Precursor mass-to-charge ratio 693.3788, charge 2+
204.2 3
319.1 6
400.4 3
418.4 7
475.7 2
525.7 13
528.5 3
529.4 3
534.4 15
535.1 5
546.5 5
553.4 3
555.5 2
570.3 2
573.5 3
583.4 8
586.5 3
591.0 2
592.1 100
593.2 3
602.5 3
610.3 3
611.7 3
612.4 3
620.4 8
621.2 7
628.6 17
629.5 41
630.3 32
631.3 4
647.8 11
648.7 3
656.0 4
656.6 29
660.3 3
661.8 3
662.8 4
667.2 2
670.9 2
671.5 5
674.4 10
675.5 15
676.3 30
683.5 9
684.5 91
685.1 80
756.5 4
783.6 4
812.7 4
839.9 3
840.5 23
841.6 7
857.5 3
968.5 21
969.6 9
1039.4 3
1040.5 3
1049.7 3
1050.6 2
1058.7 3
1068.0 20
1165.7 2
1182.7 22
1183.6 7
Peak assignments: y2 (204.2), y3 (319.1), y4-H2O (400.4), y4 (418.4), y5-H2O (528.5), b9++ (534.4), y5 (546.5), b10++ (592.1), b5-H2O (612.4), prec-H2O++ (684.5), y7 (756.5), b7 (840.5), b7 iso1 (841.6), y8 (857.5), b8 (968.5), b8 iso1 (969.6), b9-H2O (1049.7), y10 (1058.7), b10-NH3 (1165.7), b10 (1182.7), b10 iso1 (1183.6)
Sequences that fit:
1. [Carbamidomethyl]-NRSNTPIKVDGK (70%)
Observed mass: 1384.743 Da

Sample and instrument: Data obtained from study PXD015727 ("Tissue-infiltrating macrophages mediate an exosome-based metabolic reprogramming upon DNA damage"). The sample was sourced from Mus musculus. Conditions of this sample: run type: fraction series; material: bone marrow-derived macrophage conditioned medium; medium: serum-free medium; time: 24 hours culture; extract: SDS-PAGE gel slices, in-gel trypsin digest. Enzymatic digestion was performed using trypsin. The data come from LTQ Orbitrap. Fragment tolerance: 0.5 m/z.